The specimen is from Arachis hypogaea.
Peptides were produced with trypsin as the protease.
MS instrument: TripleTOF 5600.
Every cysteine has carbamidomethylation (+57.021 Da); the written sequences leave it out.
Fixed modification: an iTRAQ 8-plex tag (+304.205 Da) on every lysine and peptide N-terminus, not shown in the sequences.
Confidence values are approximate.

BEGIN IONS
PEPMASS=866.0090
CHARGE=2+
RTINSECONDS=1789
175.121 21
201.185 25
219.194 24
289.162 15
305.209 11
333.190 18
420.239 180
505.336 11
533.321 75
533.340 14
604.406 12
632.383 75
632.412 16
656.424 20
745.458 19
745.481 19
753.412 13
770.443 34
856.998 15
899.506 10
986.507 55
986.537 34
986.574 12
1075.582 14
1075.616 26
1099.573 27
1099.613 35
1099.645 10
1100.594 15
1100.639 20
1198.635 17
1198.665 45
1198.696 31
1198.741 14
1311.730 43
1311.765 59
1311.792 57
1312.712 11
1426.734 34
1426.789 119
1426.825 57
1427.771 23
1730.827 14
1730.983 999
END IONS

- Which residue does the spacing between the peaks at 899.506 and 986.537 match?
  Here the gap is 87.031, a match for serine (S) with its residue mass of 87.032.

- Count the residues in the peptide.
  Length: 13 residues.

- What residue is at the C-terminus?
  Arginine, R.

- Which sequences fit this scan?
  - DIVISENPLISAR [0.99]

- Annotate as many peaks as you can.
    175.121 y1
  333.190 y3
  420.239 b1
  505.336 a2
  533.321 b2
  604.406 a3
  632.383 b3
  745.481 b4
  753.412 y7-17
  770.443 y7
  856.998 prec-18^2
  899.506 y8
  986.537 y9
  1075.582 b7
  1099.613 y10
  1198.665 y11
  1311.765 y12